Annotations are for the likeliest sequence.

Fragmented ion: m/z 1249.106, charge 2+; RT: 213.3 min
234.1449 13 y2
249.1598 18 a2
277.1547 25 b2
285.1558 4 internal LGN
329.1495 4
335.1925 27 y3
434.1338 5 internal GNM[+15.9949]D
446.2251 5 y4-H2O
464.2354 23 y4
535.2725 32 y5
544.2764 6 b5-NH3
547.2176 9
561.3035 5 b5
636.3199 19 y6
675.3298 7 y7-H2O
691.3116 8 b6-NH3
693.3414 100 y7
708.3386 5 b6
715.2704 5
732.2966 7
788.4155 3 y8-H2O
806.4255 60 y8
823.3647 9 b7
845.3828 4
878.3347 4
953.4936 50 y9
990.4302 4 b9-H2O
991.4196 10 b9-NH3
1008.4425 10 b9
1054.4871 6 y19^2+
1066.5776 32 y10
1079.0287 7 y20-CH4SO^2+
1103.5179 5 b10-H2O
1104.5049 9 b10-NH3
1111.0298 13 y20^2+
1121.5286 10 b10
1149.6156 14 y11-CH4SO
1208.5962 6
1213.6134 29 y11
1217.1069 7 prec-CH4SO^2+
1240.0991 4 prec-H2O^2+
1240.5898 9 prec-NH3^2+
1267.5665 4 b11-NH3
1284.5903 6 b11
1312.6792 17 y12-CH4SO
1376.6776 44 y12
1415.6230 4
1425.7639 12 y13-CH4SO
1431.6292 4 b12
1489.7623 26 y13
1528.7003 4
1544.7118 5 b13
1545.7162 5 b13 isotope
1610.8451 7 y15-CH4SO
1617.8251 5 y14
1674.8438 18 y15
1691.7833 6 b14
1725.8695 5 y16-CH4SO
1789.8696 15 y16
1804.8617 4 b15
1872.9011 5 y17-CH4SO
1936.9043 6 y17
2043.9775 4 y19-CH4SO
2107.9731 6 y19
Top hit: YLLGNM[+15.9949]DGQLYM[+15.9949]LFLGTAETSK
Probability correct: 99%
Calculated monoisotopic mass: 2496.1916 Da | Source protein: DNA damage-binding protein 1 (pic, Q9XYZ5) | Species: Drosophila melanogaster | Neutral mass: 2496.197 Da

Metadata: Organism of origin: Drosophila melanogaster. Experimental condition: strain: S2R+; material: cells; genotype: control knockdown (lacZ dsRNA). The protease here was trypsin. Instrument: Q Exactive Plus, HCD.